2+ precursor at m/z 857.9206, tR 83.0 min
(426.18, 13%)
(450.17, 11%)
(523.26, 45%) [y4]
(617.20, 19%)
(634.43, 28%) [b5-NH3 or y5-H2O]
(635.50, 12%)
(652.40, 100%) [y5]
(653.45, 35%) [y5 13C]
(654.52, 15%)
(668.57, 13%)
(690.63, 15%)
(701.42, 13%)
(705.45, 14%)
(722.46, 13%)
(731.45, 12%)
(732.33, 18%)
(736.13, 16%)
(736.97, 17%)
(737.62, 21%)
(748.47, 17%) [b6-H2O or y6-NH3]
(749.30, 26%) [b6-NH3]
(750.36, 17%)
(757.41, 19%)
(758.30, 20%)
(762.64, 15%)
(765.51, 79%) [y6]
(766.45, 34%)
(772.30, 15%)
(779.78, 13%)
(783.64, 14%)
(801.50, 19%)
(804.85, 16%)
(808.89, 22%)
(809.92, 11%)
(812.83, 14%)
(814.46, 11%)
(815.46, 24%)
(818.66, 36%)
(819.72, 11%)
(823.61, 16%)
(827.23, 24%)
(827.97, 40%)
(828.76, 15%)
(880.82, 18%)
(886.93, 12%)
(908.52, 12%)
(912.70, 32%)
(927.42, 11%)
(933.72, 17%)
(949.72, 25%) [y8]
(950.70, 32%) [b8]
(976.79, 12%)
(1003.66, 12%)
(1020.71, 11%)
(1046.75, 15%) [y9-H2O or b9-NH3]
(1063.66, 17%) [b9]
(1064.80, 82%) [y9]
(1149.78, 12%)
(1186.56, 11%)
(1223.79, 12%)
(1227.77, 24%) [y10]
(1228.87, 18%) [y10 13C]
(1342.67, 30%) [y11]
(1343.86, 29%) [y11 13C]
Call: NSK(+43.01)DYDIAIETFQK
Estimated confidence: moderate, 75%
Close rivals: (+43.01)-NSKDYDIAIETFQK (very weak, 15%)
The site of the modification is ambiguous.
Precursor neutral mass: 1713.827 Da

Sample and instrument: The study covers Triticum aestivum and [Pennisetum] glaucum subsp. monodii. Sample conditions: extract: total protein, SDS-PAGE pre-fractionated, in-gel tryptic digest. Digestion of the proteins employed trypsin. Mass spectrometer: LTQ Orbitrap Elite. Fragmentation method: CID. Fragments were measured at unit resolution, so match them within 0.5 m/z.